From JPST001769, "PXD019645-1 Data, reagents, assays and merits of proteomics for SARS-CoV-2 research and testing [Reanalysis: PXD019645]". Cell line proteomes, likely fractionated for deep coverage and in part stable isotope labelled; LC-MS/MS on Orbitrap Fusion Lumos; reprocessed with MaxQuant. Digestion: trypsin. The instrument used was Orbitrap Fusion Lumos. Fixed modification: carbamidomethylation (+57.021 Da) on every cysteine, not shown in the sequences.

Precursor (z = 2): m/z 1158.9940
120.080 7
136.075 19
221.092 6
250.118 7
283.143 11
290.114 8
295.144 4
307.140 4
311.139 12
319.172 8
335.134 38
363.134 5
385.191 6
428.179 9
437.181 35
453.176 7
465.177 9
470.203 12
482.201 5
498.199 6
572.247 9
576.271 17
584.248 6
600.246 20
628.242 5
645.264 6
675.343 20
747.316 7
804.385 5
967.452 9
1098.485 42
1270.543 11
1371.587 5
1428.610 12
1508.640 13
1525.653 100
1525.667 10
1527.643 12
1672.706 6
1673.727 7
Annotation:
m/z 120.08: imm. F
m/z 136.08: imm. Y
m/z 221.09: b_2
m/z 283.14: int. YF-CO
m/z 295.14: int. FF
m/z 307.14: a_3
m/z 311.14: int. YF
m/z 319.17: y_3
m/z 335.13: b_3
m/z 428.18: int. PGTGD
m/z 470.20: a_4
m/z 482.20: int. GNYF
m/z 498.20: b_4
m/z 572.25: int. NYFF
m/z 576.27: y_6
m/z 628.24: b_5-NH3
m/z 645.26: b_5
m/z 675.34: y_7
m/z 804.39: y_8
m/z 967.45: y_9
m/z 1098.49: y_10
m/z 1270.54: y_12
m/z 1371.59: y_13
m/z 1428.61: y_14
m/z 1508.64: y_15-NH3
m/z 1525.65: y_15
m/z 1672.71: y_16
Hits:
1) YGNYFFPGTGDMYEVGAESGR (secure)
Monoisotopic mass: 2315.9793 Da | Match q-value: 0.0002